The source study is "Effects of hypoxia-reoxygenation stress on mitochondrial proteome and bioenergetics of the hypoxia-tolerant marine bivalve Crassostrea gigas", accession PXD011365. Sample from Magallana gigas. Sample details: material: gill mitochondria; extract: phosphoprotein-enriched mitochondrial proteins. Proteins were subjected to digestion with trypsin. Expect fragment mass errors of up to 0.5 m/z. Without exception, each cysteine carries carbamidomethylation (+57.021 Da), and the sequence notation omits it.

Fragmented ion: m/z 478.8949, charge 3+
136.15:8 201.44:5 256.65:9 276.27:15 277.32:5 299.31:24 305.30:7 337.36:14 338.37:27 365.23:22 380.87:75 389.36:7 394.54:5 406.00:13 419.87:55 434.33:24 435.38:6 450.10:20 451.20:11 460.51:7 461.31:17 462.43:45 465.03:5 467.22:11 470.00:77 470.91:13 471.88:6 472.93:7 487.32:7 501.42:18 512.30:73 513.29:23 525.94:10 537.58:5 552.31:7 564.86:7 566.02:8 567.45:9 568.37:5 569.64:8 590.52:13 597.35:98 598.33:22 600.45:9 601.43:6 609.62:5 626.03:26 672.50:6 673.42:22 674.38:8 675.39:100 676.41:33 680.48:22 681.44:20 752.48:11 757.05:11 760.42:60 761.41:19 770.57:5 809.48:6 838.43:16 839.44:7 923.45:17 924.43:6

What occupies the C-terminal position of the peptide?
It is lysine (K).

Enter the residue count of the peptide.
11 amino acid residues.

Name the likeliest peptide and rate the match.
1. HNIFYYYESAK, high

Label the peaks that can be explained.
y3: 305.30
y4: 434.33
y5: 597.35
y5 2+: 299.31
y6: 760.42
y6 2+: 380.87
y7: 923.45
y7 2+: 462.43
b3: 365.23
b4: 512.30
b4 2+: 256.65
b5: 675.39
b5 2+: 338.37
b6: 838.43
b6 2+: 419.87
b7 2+: 501.42
b8 2+: 566.02
b9-H2O 2+: 600.45
immonium Y: 136.15
y4 M+1: 435.38
b4 M+1: 513.29
y5 M+1: 598.33
b5 M+1: 676.41
y6 M+1: 761.41
b6 M+1: 839.44
y7 M+1: 924.43

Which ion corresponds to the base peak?
The peak at m/z 675.39 comes from b5, that is, the first 5 residues (HNIFY), charge 1+.

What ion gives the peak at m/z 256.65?
m/z 256.65 is assigned as b4 2+, that is, the first 4 residues (HNIF), charge 2+.

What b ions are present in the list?
b3, b4, b5, b6, b7 and b8.

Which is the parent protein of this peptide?
Src kinase-associated phosphoprotein 2-A (CGI_10017713, K1P942), residues 148 to 158 (shared; other genes: 6).